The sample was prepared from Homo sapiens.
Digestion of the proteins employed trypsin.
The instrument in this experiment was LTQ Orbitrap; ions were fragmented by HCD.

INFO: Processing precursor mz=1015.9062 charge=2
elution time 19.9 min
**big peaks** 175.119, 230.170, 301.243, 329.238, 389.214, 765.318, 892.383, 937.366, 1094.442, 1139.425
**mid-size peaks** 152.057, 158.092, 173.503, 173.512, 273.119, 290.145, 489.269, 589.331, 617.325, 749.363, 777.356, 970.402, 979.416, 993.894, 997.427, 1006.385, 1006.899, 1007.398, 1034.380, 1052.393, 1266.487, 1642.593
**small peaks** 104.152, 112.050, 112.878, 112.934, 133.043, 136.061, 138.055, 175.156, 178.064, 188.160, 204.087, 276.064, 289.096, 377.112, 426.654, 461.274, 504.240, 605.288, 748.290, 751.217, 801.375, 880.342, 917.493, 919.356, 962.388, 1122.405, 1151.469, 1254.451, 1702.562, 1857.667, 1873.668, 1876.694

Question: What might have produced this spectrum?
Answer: [+229.1629]-VC[+57.0215]QC[+57.0215]DSN[+0.9840]GDC[+57.0215]TDVDR
ID confidence: 0.99

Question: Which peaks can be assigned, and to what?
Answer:
m/z 133.043: imm C(cam)
m/z 158.092: y1-NH3
m/z 175.119: y1
m/z 230.170: cleaved tag
m/z 273.119: y2-NH3
m/z 276.064: internal C[+57.0215]D
m/z 289.096: internal C[+57.0215]Q
m/z 290.145: y2
m/z 301.243: a1
m/z 329.238: b1
m/z 377.112: internal DC[+57.0215]T
m/z 389.214: y3
m/z 461.274: a2
m/z 489.269: b2
m/z 504.240: y4
m/z 589.331: a3
m/z 605.288: y5
m/z 617.325: b3
m/z 748.290: y6-NH3
m/z 749.363: a4
m/z 765.318: y6
m/z 777.356: b4
m/z 880.342: y7
m/z 892.383: b5
m/z 919.356: y8-H2O
m/z 937.366: y8
m/z 962.388: b6-NH3
m/z 979.416: b6
m/z 1006.899: precursor-H2O^2+
m/z 1007.398: precursor-NH3^2+
m/z 1034.380: y9-H2O
m/z 1052.393: y9
m/z 1094.442: b7
m/z 1122.405: y10-NH3
m/z 1139.425: y10
m/z 1151.469: b8
m/z 1254.451: y11
m/z 1266.487: b9
m/z 1642.593: b12
m/z 1702.562: y14

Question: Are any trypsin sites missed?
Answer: There are none.

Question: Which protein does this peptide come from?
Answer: Cadherin-2 (CDH2, P19022), residues 700 to 714.